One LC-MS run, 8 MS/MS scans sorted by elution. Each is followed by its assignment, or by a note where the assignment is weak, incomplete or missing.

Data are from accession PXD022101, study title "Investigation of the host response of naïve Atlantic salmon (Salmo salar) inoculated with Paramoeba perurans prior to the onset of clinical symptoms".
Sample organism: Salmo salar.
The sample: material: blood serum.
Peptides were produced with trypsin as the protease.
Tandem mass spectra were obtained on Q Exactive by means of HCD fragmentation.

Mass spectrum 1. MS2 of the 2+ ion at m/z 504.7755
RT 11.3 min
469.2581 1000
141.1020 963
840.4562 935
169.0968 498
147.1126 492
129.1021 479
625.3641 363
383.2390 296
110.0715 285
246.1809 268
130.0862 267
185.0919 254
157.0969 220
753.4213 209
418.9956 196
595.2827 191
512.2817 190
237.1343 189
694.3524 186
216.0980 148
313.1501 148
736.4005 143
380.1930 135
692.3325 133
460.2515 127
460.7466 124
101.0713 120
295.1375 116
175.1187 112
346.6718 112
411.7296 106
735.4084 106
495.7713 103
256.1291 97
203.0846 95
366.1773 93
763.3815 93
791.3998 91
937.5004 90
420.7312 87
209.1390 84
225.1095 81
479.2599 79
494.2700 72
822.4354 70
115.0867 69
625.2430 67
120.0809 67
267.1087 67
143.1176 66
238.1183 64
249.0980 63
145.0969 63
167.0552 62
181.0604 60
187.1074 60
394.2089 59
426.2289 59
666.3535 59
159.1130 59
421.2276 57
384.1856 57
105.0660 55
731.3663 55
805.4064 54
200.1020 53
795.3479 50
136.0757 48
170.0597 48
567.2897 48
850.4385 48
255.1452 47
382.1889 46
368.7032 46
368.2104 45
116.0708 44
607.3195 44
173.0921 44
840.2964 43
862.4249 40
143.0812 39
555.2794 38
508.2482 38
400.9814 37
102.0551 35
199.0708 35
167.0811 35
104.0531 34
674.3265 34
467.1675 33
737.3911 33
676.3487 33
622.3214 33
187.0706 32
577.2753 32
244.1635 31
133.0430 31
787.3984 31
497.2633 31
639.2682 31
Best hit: APSQLEHVK
ID confidence: 0.99
Alternative assignments: none in contention
Precursor mass error: -3.5 ppm | Explained intensity: 74% | Cleavages seen: 8 of 8 | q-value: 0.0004
Assigned peaks: imm. Q 101.0713, imm. E 102.0551, imm. H 110.0715, y(1)-H2O 129.1021, y(1)-NH3 130.0862, a(2) 141.1020, y(1) 147.1126, internal PS-CO 157.0969, internal PS-H2O 167.0811, b(2) 169.0968, internal PS 185.0919, internal HV-CO 209.1390, internal SQ 216.0980, internal HV 237.1343, b(3)-H2O 238.1183, y(2) 246.1809, internal EH-H2O 249.0980, b(3) 256.1291, internal EH 267.1087, internal PSQ-H2O 295.1375, internal PSQ 313.1501, b(4)-H2O 366.1773, y(6)-H2O 2+ 368.2104, y(6)-NH3 2+ 368.7032, internal LEH 380.1930, b(7) 2+ 382.1889, y(3) 383.2390, b(4) 384.1856, y(7)-H2O 2+ 411.7296, y(7) 2+ 420.7312, y(8)-H2O 2+ 460.2515, y(8)-NH3 2+ 460.7466, y(8) 2+ 469.2581, b(5)-H2O 479.2599, y(4)-H2O 494.2700, parent-H2O 2+ 495.7713, internal QLEH 508.2482, y(4) 512.2817, internal PSQLE 555.2794, y(5) 625.3641, internal PSQLEH 692.3325, y(6)-H2O 735.4084, y(6)-NH3 736.4005, y(6) 753.4213, y(7) 840.4562, y(8) 937.5004

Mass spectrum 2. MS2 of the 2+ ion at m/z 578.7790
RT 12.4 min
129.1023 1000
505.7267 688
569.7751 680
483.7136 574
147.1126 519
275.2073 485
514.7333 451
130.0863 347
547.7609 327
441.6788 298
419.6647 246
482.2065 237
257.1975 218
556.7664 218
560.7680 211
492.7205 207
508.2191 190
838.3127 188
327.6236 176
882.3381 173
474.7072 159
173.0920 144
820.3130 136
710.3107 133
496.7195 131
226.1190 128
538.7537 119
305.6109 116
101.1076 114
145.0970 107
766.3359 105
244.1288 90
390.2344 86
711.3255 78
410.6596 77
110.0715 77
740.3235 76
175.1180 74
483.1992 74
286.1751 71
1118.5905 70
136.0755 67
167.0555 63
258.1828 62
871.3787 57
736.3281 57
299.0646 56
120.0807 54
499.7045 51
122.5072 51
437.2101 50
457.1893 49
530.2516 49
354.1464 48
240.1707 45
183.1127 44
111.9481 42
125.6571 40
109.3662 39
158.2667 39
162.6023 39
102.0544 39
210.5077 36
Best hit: TALAGSDIDKK with a calcium ion in place of two protons (+37.947 Da) (unlocalised)
ID confidence: 0.90
Alternative assignments: none in contention
Assigned peaks: imm. K 101.1076, y(1)-H2O 129.1023, y(1)-NH3 130.0863, a(2) 145.0970, y(1) 147.1126, b(2) 173.0920, y(2)-H2O 257.1975, a(3) 258.1828, y(2) 275.2073, b(3) 286.1751, y(3) 390.2344, b(10)-H2O 2+ 496.7195, b(10) 2+ 505.7267, parent-H2O 2+ 569.7751, y(8) 871.3787

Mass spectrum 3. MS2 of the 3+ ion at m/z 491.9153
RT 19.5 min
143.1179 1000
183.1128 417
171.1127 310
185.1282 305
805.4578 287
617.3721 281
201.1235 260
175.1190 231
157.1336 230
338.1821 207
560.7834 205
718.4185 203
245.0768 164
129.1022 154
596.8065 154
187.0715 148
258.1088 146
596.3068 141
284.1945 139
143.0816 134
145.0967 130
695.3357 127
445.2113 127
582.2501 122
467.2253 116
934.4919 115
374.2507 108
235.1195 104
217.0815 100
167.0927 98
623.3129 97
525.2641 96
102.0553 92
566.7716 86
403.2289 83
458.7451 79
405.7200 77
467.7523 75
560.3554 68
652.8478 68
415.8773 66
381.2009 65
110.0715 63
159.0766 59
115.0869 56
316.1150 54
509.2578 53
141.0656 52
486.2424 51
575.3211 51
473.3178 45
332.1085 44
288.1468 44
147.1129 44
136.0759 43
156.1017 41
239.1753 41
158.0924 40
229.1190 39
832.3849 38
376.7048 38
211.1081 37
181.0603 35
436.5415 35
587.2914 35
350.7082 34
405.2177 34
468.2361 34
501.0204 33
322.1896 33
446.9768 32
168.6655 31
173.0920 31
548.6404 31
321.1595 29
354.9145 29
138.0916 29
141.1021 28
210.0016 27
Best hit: EVLDKH[Carbamidomethyl]IDEYR
ID confidence: 0.60
Alternative assignments: EVLDK[Carbamidomethyl]HIDEYR (confidence 0.15)
The fragments leave the site open.
Assigned peaks for the first candidate: a(1) 102.0553, imm. H 110.0715, imm. Y 136.0759, y(1)-NH3 158.0924, y(1) 175.1190, a(2) 201.1235, b(2)-H2O 211.1081, b(2) 229.1190, y(2)-NH3 321.1595, y(2) 338.1821, b(6)-H2O 2+ 381.2009, y(9) 3+ 415.8773, y(6) 2+ 445.2113, y(3) 467.2253, parent-NH3 3+ 486.2424, y(7) 2+ 509.2578, y(8) 2+ 566.7716, y(4) 582.2501, y(9) 2+ 623.3129, y(5) 695.3357

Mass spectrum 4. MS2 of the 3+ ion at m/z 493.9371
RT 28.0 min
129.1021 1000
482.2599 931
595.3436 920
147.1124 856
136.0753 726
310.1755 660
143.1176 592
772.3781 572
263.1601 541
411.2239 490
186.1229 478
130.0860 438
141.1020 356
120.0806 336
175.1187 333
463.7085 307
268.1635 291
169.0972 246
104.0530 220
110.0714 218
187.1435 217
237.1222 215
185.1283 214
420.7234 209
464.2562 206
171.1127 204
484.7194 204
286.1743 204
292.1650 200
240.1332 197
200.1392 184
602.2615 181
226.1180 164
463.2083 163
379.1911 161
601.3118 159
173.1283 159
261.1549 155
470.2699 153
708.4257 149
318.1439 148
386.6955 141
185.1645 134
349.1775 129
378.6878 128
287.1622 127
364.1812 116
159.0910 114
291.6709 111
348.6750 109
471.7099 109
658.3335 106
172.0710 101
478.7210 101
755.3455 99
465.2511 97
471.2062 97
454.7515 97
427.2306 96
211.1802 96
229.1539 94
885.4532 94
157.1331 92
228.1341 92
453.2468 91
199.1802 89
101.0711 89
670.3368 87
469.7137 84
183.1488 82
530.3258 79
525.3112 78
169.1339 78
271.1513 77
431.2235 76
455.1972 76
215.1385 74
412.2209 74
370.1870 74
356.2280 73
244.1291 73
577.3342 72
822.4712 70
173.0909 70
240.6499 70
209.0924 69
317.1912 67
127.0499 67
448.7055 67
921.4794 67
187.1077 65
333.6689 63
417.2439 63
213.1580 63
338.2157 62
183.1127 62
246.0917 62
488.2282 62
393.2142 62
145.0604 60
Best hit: AVK[Carbamidomethyl]NMGNILATYK
ID confidence: 0.55
Alternative assignments: [Carbamidomethyl]-AVKNMGNILATYK (confidence 0.20)
The fragments leave the site open.
Assigned peaks for the first candidate: imm. M 104.0530, y(1)-H2O 129.1021, y(1)-NH3 130.0860, imm. Y 136.0753, a(2) 143.1176, y(1) 147.1124, internal LA-CO 157.1331, b(2) 171.1127, internal GN 172.0710, internal AT 173.0909, internal LA 185.1283, internal NI-CO 200.1392, internal NI 228.1341, internal NM 246.0917, internal LAT-H2O 268.1635, internal LAT 286.1743, y(2)-H2O 292.1650, y(2) 310.1755, b(3)-H2O 338.2157, b(3) 356.2280, b(7) 2+ 386.6955, y(3)-H2O 393.2142, y(3) 411.2239, b(4)-NH3 453.2468, b(4) 470.2699, y(4) 482.2599, internal K[Carbamidomethyl]NMG 488.2282, y(5)-H2O 577.3342, y(5) 595.3436, b(5) 601.3118, b(6) 658.3335, y(6) 708.4257, b(7)-NH3 755.3455, b(7) 772.3781, y(7) 822.4712, b(8) 885.4532

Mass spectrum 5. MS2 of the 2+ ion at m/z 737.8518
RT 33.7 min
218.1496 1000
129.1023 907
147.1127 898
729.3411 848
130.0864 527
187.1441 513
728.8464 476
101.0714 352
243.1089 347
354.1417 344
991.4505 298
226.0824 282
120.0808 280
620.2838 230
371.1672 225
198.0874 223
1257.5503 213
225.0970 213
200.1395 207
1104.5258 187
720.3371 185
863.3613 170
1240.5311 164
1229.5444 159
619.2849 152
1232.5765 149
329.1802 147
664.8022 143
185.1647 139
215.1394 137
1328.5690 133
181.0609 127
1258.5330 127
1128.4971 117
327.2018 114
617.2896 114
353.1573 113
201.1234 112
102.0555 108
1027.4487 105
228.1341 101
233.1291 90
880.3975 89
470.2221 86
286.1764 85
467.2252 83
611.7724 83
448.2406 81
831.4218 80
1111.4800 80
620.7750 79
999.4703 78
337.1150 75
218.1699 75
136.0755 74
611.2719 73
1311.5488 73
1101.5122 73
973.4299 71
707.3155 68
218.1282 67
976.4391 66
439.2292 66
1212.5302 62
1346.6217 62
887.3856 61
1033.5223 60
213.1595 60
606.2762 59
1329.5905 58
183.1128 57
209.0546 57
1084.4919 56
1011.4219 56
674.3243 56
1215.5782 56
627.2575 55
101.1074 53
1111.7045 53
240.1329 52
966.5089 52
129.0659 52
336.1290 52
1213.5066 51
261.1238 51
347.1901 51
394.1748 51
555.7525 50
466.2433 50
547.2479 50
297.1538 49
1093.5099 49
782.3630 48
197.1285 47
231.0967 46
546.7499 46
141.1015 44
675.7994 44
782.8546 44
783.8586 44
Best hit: KNENPIEKHEAK with a calcium ion in place of two protons (+37.947 Da); the site is not settled
ID confidence: 0.65
Alternative assignments: KNENPIEKHAEK, carrying a calcium ion in place of two protons (+37.947 Da) at an undetermined site (confidence 0.10)
The peaks leave doubt about the order of one residue pair.
Assigned peaks for the first candidate: a(1) 101.1074, imm. E 102.0555, y(1)-H2O 129.1023, y(1)-NH3 130.0864, y(1) 147.1127, y(2)-H2O 200.1395, y(2)-NH3 201.1234, y(2) 218.1496, y(3)-H2O 329.1802, y(3) 347.1901, y(4)-H2O 466.2433, y(4)-NH3 467.2252, b(9)-H2O 2+ 555.7525, b(10)-H2O 2+ 620.2838, b(10)-NH3 2+ 620.7750, b(11) 2+ 664.8022, parent-H2O 2+ 728.8464, parent-NH3 2+ 729.3411, b(7) 863.3613, b(8)-H2O 973.4299, b(8) 991.4505, b(9)-NH3 1111.4800, b(9) 1128.4971, y(10) 1232.5765, b(10)-NH3 1240.5311, b(10) 1257.5503, b(11)-NH3 1311.5488, b(11) 1328.5690, y(11)-NH3 1329.5905, y(11) 1346.6217

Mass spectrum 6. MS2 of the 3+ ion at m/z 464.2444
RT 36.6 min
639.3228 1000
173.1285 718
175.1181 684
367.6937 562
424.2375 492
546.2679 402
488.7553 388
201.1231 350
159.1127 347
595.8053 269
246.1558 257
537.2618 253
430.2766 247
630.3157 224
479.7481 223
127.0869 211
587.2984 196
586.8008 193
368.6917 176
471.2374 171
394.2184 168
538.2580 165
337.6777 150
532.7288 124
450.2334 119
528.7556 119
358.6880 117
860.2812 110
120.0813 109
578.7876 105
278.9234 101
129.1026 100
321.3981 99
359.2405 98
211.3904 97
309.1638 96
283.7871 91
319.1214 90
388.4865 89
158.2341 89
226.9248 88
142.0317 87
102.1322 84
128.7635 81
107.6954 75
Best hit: unknown

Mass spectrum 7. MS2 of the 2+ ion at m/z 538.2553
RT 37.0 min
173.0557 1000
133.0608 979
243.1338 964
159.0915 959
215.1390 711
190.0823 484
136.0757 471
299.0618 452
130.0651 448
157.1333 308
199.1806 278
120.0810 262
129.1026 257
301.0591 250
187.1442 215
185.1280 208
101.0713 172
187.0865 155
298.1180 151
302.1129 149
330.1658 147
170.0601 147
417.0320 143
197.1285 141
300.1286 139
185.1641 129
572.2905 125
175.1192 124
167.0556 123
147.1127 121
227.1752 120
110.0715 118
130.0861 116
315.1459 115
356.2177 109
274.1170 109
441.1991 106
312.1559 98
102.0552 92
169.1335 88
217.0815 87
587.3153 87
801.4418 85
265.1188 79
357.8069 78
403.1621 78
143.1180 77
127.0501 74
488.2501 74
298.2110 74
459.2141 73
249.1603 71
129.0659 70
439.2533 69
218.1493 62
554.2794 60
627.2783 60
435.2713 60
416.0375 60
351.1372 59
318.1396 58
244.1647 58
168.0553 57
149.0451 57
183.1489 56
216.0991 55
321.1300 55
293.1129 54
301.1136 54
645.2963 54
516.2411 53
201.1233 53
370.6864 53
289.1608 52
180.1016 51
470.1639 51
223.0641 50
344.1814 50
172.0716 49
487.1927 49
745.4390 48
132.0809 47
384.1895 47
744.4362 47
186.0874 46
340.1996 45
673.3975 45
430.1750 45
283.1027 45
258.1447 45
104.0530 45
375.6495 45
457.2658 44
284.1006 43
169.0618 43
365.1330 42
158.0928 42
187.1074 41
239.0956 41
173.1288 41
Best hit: IELTDWQGN
ID confidence: 0.99
Alternative assignments: none in contention
Precursor mass error: -2.0 ppm | Explained intensity: 45% | Cleavages seen: 7 of 8 | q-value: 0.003 | Protein: Fibrinogen gamma chain (fgg, A0A1S3RF10)
Assigned peaks: imm. Q 101.0713, imm. E 102.0552, y(1) 133.0608, imm. W 159.0915, y(2)-H2O 172.0716, y(2)-NH3 173.0557, y(2) 190.0823, a(2) 215.1390, b(2) 243.1338, y(3)-H2O 300.1286, y(3)-NH3 301.1136, internal LTD-H2O 312.1559, y(3) 318.1396, internal LTD 330.1658, internal ELT 344.1814, b(3) 356.2177, internal TDW 403.1621, internal DWQ 430.1750, b(4)-H2O 439.2533, b(4) 457.2658, y(4)-NH3 487.1927, internal LTDW 516.2411, b(5)-H2O 554.2794, b(5) 572.2905

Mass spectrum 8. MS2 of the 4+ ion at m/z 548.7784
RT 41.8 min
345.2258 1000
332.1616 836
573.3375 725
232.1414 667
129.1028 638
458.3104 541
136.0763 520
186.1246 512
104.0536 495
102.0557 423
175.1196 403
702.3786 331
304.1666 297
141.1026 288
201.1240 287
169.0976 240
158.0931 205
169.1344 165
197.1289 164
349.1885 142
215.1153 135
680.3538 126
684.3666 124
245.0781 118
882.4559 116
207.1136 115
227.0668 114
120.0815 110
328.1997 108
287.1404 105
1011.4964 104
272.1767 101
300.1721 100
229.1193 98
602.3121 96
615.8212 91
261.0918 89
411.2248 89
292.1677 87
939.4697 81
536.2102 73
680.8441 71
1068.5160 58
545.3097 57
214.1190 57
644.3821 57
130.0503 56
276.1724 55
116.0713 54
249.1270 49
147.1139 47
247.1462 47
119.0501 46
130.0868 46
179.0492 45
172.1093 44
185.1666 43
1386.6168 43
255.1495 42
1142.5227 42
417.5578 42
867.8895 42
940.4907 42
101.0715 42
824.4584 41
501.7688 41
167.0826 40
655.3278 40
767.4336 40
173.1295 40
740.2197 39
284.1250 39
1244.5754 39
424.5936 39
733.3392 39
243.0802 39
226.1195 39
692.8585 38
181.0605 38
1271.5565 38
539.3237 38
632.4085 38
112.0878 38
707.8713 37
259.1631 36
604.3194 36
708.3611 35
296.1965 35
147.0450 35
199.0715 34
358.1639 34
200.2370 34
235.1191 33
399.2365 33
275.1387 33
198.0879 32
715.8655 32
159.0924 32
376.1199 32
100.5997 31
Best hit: YK[Carbamidomethyl]PVVDKDLDEMEDILGR
ID confidence: 0.45
Alternative assignments: [Carbamidomethyl]-YKPVVDKDLDEMEDILGR (confidence 0.30)
The fragments leave the site open.
Assigned peaks for the first candidate: imm. E 102.0557, imm. M 104.0536, imm. R-NH3 112.0878, imm. Y 136.0763, y(1)-NH3 158.0931, internal PV-CO 169.1344, y(1) 175.1196, internal PV 197.1289, internal DL-CO 201.1240, y(2)-NH3 215.1153, internal DE-H2O 227.0668, internal DL 229.1193, y(2) 232.1414, internal EM-H2O 243.0802, internal DE 245.0781, internal EM 261.0918, internal PVV 296.1965, y(3)-NH3 328.1997, b(2)-NH3 332.1616, y(3) 345.2258, b(2) 349.1885, internal LDE 358.1639, internal DEM 376.1199, internal PVVD 411.2248, y(4) 458.3104, b(8) 2+ 501.7688, internal PVVDK 539.3237, b(4) 545.3097, y(5) 573.3375, b(10) 2+ 615.8212, b(5) 644.3821, y(6)-H2O 684.3666, y(6) 702.3786